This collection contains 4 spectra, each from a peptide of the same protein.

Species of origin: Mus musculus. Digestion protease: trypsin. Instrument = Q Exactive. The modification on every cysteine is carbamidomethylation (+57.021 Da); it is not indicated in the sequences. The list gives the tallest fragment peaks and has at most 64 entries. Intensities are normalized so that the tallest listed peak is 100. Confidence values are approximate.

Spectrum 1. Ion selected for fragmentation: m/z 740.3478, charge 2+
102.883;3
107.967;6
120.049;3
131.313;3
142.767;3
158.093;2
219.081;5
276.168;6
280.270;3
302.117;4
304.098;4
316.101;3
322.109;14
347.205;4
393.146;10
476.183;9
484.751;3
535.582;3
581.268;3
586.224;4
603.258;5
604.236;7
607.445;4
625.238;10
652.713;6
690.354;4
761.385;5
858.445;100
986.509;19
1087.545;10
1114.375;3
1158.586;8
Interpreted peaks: 158.093 -> y1-17, 219.081 -> internal M(ox)A, 276.168 -> y2, 304.098 -> b3-18, 322.109 -> b3, 347.205 -> y3, 393.146 -> b4, 476.183 -> b5-18, 484.751 -> y9-18^2, 604.236 -> b6-18, 690.354 -> y6, 761.385 -> y7, 858.445 -> y8, 986.509 -> y9, 1087.545 -> y10, 1158.586 -> y11
Hits:
* SSM(ox)ATQPANTQATR: very high, 99%

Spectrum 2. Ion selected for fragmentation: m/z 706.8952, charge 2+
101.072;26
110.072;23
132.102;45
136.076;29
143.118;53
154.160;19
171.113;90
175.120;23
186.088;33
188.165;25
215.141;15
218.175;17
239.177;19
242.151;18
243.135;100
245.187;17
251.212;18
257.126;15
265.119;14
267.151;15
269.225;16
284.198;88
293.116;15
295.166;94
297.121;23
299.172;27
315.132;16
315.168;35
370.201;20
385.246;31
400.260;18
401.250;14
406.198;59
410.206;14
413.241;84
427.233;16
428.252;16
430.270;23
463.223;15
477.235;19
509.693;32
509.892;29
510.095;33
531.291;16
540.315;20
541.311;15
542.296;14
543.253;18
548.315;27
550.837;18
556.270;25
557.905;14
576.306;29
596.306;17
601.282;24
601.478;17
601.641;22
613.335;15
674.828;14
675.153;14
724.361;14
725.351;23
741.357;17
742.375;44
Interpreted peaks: 101.072 -> imm. Q, 132.102 -> y1, 245.187 -> y2, 284.198 -> y3-18, 315.168 -> b3, 400.260 -> a4, 413.241 -> y4-17, 428.252 -> b4, 430.270 -> y4, 542.296 -> b5, 596.306 -> b6-17, 613.335 -> b6, 724.361 -> b7-18, 725.351 -> b7-17, 742.375 -> b7
Hits:
* ISNINAEIQQGLL: very high, 99%

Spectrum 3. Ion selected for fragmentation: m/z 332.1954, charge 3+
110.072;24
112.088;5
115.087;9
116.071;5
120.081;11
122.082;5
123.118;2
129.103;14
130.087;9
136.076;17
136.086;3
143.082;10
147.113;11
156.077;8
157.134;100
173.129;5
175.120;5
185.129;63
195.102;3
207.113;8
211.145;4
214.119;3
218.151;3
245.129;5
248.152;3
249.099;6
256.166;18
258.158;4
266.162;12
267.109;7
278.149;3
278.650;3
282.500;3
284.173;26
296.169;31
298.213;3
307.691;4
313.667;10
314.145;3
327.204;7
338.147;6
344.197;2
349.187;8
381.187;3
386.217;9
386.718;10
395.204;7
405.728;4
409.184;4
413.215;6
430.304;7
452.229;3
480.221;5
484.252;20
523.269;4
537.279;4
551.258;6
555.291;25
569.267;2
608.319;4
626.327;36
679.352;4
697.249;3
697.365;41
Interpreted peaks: 110.072 -> imm. H, 115.087 -> internal AA-28, 129.103 -> y1-18, 130.087 -> y1-17, 143.082 -> internal AA, 147.113 -> y1, 157.134 -> a2, 185.129 -> b2, 207.113 -> y3^2, 214.119 -> internal AAA, 249.099 -> internal EH-18, 256.166 -> internal ALA, 266.162 -> y2-18, 267.109 -> internal EH, 278.149 -> y5^2, 284.173 -> y2, 298.213 -> b3, 313.667 -> y6^2, 327.204 -> internal ALAA, 338.147 -> internal AEH, 349.187 -> y7^2, 395.204 -> y3-18, 405.728 -> y8^2, 409.184 -> internal AAEH, 413.215 -> y3, 484.252 -> y4, 537.279 -> y5-18, 555.291 -> y5, 608.319 -> y6-18, 626.327 -> y6, 679.352 -> y7-18, 697.365 -> y7
Hits:
* LALAAAAEHK: very high, 99%

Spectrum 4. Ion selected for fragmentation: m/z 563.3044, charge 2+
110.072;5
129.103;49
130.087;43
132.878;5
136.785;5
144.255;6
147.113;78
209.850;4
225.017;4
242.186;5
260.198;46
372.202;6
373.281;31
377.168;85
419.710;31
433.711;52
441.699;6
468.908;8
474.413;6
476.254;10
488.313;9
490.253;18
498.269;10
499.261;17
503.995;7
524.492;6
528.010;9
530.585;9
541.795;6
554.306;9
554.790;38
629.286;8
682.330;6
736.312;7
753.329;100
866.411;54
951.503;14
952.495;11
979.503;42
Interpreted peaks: 110.072 -> imm. H, 129.103 -> y1-18, 130.087 -> y1-17, 147.113 -> y1, 242.186 -> y2-18, 260.198 -> y2, 372.202 -> b3, 373.281 -> y3, 377.168 -> b6^2, 433.711 -> b7^2, 488.313 -> y4, 490.253 -> b8^2, 554.306 -> precursor-18^2, 554.790 -> precursor-17^2, 753.329 -> b6, 866.411 -> b7, 951.503 -> a8, 979.503 -> b8
Hits:
* NTRHEDILK: very high, 99%

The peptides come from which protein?
Sperm equatorial segment protein 1 (Spesp1, Q9D5A0).

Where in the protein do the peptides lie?
SSMATQPANTQATR (198-211), NTRHEDILK (253-261), ISNINAEIQQGLL (263-275), LALAAAAEHK (298-307).

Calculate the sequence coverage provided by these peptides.
46/399 residues (12%).